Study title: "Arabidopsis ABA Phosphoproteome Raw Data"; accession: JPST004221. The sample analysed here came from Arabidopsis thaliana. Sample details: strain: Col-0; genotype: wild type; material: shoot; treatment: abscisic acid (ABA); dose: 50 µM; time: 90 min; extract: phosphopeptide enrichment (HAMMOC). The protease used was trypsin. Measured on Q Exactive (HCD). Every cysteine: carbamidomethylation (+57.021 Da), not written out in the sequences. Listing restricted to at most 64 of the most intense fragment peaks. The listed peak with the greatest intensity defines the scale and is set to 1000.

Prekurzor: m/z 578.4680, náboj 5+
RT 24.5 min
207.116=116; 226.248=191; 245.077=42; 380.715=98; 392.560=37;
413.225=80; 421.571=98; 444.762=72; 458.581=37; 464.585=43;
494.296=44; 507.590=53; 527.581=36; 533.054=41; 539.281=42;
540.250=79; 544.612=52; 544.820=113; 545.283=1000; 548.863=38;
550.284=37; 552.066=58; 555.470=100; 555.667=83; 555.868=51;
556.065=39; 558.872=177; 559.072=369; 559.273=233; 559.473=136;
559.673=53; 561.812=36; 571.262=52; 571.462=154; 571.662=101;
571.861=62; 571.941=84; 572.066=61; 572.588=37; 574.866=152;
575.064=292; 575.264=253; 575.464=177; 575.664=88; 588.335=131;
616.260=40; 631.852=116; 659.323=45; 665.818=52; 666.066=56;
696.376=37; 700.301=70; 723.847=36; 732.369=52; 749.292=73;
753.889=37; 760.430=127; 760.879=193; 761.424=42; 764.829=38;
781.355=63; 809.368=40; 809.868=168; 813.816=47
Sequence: NDKEENKDES[Phospho]LDESSTVKPIHHTR (0.90)
PTMs: phosphorylation on S10; Precursor error: +1.8 ppm; Backbone bonds with an ion: 11 of 23; Stretches of unproven order: N1-E5, N6-L11, P19-I20, H22-R24
Interpreted peaks:
207.12  y_3++
380.72  y_6++
392.56  y_10+++
413.23  y_3+
421.57  y_11+++
444.76  y_7++
464.59  y_12+++
494.30  y_8++
544.82  y_9++
550.28  y_4+
558.87  precursor-H3PO4^5
559.07  precursor-H3PO4^5 M+1
559.27  precursor-H3PO4^5 M+2
559.47  precursor-H3PO4^5 M+3
574.87  precursor-H2O^5
575.06  precursor-NH3^5
575.26  precursor-NH3^5 M+1
575.46  precursor-NH3^5 M+2
575.66  precursor-NH3^5 M+3
588.34  y_10++
616.26  b_5+
631.85  y_11++
696.38  y_12++
700.30  b_12-H3PO4++
749.29  b_12++
753.89  y_13++
764.83  b_13-H3PO4++
813.82  b_13++